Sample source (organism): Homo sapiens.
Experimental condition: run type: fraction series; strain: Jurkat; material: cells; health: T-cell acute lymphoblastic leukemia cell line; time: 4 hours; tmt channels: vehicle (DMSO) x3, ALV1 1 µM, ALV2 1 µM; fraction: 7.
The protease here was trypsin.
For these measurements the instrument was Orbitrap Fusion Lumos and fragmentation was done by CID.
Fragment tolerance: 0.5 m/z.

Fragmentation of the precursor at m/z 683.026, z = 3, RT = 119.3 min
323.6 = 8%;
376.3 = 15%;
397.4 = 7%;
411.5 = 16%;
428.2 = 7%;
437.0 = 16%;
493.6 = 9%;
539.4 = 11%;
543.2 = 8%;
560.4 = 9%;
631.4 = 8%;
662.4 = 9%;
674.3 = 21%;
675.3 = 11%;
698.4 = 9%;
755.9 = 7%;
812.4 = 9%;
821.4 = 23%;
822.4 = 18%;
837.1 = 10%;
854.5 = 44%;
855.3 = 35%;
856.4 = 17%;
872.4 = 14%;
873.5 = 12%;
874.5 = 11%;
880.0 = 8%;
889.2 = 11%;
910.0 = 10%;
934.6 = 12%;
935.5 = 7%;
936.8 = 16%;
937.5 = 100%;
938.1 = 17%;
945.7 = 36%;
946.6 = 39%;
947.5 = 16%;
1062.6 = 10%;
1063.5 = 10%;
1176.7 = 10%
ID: [TMT6plex]-AMQNFLQLPEAERDR (prob. 0.99)
Modified residues: a TMT 6/10/11-plex tag on the N-terminus
Elemental formula: C85[13C]4H144N25[15N]O27S
Calculated mass: 2046.0519 Da
Species: Homo sapiens
Neutral mass: 2046.056 Da
Fragment ions: [(872.4, "y7"), (437.0, "y7(2+)"), (493.6, "y8(2+)"), (539.4, "y13(3+)"), (560.4, "b3"), (674.3, "b4"), (821.4, "b5"), (411.5, "b5(2+)"), (934.6, "b6"), (1062.6, "b7"), (937.5, "b14(2+)"), (543.2, "b3-NH3"), (675.3, "b4+i"), (935.5, "b6+i")]